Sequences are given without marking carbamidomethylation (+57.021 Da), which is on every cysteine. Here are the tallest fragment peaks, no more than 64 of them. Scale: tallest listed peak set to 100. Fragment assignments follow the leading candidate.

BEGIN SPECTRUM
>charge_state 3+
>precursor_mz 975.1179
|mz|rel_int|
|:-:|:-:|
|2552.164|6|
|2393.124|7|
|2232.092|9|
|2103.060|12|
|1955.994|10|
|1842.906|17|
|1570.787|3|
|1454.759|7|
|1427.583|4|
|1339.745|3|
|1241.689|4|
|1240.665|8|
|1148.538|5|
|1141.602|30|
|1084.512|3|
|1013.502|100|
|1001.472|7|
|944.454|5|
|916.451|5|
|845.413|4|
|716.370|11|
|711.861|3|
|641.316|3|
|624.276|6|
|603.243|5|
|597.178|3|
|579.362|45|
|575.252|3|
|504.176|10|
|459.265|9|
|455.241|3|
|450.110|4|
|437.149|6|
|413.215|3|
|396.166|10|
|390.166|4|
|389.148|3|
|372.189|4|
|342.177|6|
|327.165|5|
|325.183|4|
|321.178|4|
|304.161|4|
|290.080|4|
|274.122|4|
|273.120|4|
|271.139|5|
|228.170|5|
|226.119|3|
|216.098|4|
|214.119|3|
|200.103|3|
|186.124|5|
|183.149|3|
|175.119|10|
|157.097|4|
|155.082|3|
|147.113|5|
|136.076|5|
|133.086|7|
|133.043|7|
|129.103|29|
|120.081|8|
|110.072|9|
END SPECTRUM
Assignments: {"y1 +R": 175.119, "y4 +ANV": 459.265, "y7 +GAE": 716.370, "y8 +E": 845.413, "y9 +A": 916.451, "y10 +P": 1013.502, "y11 +K": 1141.602, "y12 +V": 1240.665, "y13 +V": 1339.745, "y14 +D": 1454.759, "y17 +CLD": 1842.906, "y18 +I": 1955.994, "y19 +F": 2103.060, "y20 +E": 2232.092, "y22 +CC": 2552.164, "b2 +VG": 157.097, "b3 +N": 271.139, "b4 +T": 372.189, "a2": 129.103, "int NV-CO": 186.124, "int NV": 214.119, "int NT": 216.098, "int VK": 228.170, "int GNT": 273.120, "int IC": 274.122, "int CE": 290.080, "int CLD": 389.148, "int CEF": 437.149, "int CCE": 450.110, "int CLDD": 504.176, "int CCEF": 597.178, "imm(F)": 120.081, "imm(C(cam))": 133.043}
Proposed sequence: VGNTCCEFICLDDVVKPAEGAEANVR
Est. probability: 0.99
Calculated monoisotopic mass: 2922.3310 Da | Precursor mass error: +0.3 ppm | Bonds covered: 17 of 25 | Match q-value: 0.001 | Neutral mass: 2922.332 Da

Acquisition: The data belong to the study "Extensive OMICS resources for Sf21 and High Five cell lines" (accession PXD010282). Species listed for the study: Spodoptera frugiperda and Trichoplusia ni. Sample conditions: strain: Sf21; material: cells; extract: tryptic peptides, high pH reversed-phase prefractionated; method: MaxQuant Andromeda peak list, HCD FTMS. Protein digestion was performed with trypsin. Fragment m/z values are singly charged equivalents where a charge could be assigned, and as recorded otherwise.